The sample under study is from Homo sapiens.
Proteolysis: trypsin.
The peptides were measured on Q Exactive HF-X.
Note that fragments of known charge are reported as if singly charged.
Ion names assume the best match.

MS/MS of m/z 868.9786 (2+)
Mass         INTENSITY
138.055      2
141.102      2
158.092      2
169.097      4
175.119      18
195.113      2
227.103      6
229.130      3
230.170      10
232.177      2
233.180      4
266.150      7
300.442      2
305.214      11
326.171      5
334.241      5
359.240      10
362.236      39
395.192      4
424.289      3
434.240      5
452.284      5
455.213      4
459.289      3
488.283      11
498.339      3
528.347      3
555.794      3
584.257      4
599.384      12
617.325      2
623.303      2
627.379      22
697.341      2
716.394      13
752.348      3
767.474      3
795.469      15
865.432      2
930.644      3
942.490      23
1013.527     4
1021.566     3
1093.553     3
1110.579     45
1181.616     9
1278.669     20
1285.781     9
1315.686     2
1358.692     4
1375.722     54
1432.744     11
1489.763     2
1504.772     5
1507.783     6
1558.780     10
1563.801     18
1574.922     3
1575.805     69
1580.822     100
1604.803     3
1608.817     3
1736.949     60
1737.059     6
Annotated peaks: y1 +R = 175.12, y3 +LA = 359.24, y4 +E = 488.28, y5 +E = 617.33, y6 +V = 716.39, y8 +PE = 942.49, y9 +A = 1013.53, y10 +P = 1110.58, y10 2+ = 555.79, y11 +A = 1181.62, y12 +P = 1278.67, y13 +P = 1375.72, b1 +[TMTpro]-G = 362.24, b2 +P = 459.29, b4 +PA = 627.38, b6 +PA = 795.47, b8 +PE = 1021.57, y1-NH3 = 158.09, y2-NH3 = 229.13, y10-NH3 = 1093.55, y13-NH3 = 1358.69, a1 = 334.24, a3 = 528.35, a4 = 599.38, a6 = 767.47, precursor = 1736.95, int PA-CO = 141.10, int PA = 169.10, int PP = 195.11, int PE = 227.10, int PPA = 266.15, int PEV = 326.17, int PAPE = 395.19, int PPAPA = 434.24, int PEVE = 455.21, int PEVEE = 584.26, int PAPEVE = 623.30, int PEVEEL = 697.34, tag ion = 305.21
Proposed sequence: [TMTpro]-GPPAPAPEVEELAR - 99%
Molecular formula: C71[13C]7H126N18[15N]2O24 | Calculated mass: 1735.9429 Da | Intensity explained: 61% | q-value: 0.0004 | Precursor neutral mass: 1735.943 Da